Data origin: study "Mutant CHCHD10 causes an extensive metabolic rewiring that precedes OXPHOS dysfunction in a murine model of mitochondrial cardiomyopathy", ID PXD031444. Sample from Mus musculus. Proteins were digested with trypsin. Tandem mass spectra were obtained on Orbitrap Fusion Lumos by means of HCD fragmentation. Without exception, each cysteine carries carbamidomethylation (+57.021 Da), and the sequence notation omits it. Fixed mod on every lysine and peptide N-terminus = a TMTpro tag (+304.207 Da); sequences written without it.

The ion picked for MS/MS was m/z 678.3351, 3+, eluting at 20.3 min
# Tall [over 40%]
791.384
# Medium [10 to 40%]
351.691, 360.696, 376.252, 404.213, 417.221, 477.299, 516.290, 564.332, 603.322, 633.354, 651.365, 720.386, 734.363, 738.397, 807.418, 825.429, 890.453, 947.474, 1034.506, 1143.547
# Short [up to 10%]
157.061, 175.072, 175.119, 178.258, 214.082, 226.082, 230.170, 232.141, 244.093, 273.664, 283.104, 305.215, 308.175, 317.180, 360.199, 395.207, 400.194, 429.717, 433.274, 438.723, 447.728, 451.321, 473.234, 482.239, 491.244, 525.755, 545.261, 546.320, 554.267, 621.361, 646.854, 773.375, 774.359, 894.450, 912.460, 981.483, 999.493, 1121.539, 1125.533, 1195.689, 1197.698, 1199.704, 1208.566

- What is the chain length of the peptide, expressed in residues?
  The peptide has 19 residues.

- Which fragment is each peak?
  791.384 [y(8)], 603.322 [y(6)], 947.474 [y(10)], 417.221 [y(4)], 738.397 [b(5)], 651.365 [b(4)], 734.363 [y(7)], 720.386 [b(5)-18], 825.429 [b(6)], 1034.506 [y(11)], 564.332 [b(3)], 807.418 [b(6)-18], 633.354 [b(4)-18], 890.453 [y(9)], 516.290 [y(5)], 1143.547 [b(10)], 477.299 [b(2)], 376.252 [b(1)], 894.450 [b(7)-18], 912.460 [b(7)], 157.061 [int(SS-18)], 1121.539 [y(12)], 232.141 [y(2)], 175.119 [y(1)], 546.320 [b(3)-18], 774.359 [y(8)-17], 400.194 [y(4)-17], 981.483 [b(8)-18], 999.493 [b(8)], 773.375 [y(8)-18], 305.215 [whole tag], 1125.533 [b(10)-18], 1208.566 [y(13)], 360.199 [y(3)], 175.072 [int(SS)]

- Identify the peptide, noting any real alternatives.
  ATSSSSSSSGVGMSVGQGR
Est. probability: 99%